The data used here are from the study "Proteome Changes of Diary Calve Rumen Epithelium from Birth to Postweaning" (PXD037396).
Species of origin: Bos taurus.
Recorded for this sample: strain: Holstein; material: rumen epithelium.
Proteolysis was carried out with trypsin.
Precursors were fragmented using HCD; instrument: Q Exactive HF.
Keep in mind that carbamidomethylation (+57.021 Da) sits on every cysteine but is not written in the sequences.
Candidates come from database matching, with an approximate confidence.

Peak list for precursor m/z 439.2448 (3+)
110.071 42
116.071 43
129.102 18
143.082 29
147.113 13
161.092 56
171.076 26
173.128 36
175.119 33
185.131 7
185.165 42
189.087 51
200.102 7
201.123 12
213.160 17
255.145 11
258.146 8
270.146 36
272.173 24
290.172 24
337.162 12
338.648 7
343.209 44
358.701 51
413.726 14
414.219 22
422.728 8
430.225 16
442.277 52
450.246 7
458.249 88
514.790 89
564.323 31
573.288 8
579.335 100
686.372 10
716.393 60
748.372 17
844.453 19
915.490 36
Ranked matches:
#1 STVIAQHHVAPR | 0.99
Theoretical neutral mass: 1314.7157 Da
Explained intensity: 85%
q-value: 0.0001
Residues whose order the peaks leave open: S1-T2
Labelled peaks: 110.071 immonium H, 161.092 a2, 171.076 b2-H2O, 173.128 internal TV-CO, 175.119 y1, 185.165 internal VI-CO, 189.087 b2, 200.102 internal AQ, 201.123 internal TV, 213.160 internal VI, 255.145 y2-NH3, 270.146 b3-H2O, 272.173 y2, 290.172 y5++, 337.162 internal AQH, 343.209 y3, 358.701 y6++, 414.219 y7-NH3++, 422.728 y7++, 442.277 y4, 450.246 internal IAQH, 458.249 y8++, 514.790 y9++, 564.323 y10++, 579.335 y5, 716.393 y6, 844.453 y7, 915.490 y8